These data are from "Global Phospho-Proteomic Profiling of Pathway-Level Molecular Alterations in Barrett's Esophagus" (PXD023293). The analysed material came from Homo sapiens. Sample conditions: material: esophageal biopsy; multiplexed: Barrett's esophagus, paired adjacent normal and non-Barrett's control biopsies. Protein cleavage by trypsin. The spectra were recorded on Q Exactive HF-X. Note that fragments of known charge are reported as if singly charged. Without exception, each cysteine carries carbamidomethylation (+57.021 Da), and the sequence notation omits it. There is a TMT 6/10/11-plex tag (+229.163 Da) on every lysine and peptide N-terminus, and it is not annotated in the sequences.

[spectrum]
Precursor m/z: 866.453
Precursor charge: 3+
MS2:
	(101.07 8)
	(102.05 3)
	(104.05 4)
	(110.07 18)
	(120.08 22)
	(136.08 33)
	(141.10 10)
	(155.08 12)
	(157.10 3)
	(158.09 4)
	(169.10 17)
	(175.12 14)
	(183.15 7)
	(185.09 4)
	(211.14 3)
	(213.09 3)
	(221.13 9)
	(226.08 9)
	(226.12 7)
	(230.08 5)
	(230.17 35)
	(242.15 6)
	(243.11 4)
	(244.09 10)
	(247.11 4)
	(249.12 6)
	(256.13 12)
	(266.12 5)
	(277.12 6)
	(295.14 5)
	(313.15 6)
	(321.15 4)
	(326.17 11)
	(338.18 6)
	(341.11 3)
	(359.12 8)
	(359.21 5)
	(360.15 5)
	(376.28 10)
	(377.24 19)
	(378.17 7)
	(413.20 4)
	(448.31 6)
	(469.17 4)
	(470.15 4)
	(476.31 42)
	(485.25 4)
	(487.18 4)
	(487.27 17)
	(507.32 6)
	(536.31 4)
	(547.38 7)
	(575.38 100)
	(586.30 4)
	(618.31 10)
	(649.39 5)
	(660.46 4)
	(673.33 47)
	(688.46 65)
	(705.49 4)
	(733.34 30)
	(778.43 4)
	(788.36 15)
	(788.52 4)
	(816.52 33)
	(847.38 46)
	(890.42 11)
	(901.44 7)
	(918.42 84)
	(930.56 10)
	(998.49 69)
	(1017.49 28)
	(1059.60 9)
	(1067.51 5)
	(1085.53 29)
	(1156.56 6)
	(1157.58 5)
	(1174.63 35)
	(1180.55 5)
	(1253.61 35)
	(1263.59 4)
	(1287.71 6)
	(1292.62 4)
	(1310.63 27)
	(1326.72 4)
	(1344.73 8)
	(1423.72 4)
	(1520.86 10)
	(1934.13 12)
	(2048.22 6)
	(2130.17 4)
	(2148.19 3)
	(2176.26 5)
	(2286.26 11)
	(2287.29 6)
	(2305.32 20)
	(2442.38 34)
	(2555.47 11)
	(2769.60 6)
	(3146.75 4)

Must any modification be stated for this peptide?
Modifications to report: none.

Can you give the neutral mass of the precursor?
In daltons, 2596.337, from (m/z − 1.00728) × 3.

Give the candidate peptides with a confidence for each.
FVVIQNEDLGPASPLDSTFYR (very strong, 99%)

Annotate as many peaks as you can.
175.12 y1, 338.18 y2, 485.25 y3, 586.30 y4, 673.33 y5, 788.36 y6, 901.44 y7, 998.49 y8, 1085.53 y9, 1156.56 y10, 1253.61 y11, 1310.63 y12, 1423.72 y13, 377.24 b1, 476.31 b2, 575.38 b3, 688.46 b4, 816.52 b5, 930.56 b6, 1059.60 b7, 1174.63 b8, 1287.71 b9, 1344.73 b10, 158.09 y1-NH3, 321.15 y2-NH3, 1067.51 y9-H2O, 618.31 y11-H2O++, 1292.62 y12-H2O, 1326.72 b10-H2O, 448.31 a2, 547.38 a3, 660.46 a4, 788.52 a5, 141.10 int. PA-CO, 155.08 int. GP, 157.10 int. SP-CO, 169.10 int. PA, 183.15 int. PL-CO, 185.09 int. SP, 211.14 int. PL, 221.13 int. TF-CO, 226.08 int. NE-H2O, 226.12 int. GPA, 242.15 int. IQ, 243.11 int. QN, 244.09 int. NE, 249.12 int. TF, 256.13 int. PAS, 313.15 int. GPAS, 326.17 int. PLD, 341.11 int. NED-H2O, 359.12 int. NED, 413.20 int. SPLD, 487.18 int. QNED, 101.07 imm. Q, 102.05 imm. E, 120.08 imm. F, 136.08 imm. Y, 230.17 intact tag

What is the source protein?
Receptor tyrosine-protein kinase erbB-2 (ERBB2, P04626), residues 986 to 1006.

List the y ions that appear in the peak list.
y1, y2, y3, y4, y5, y6, y7, y8, y9, y10, y11, y12 and y13.

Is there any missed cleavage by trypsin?
None were missed.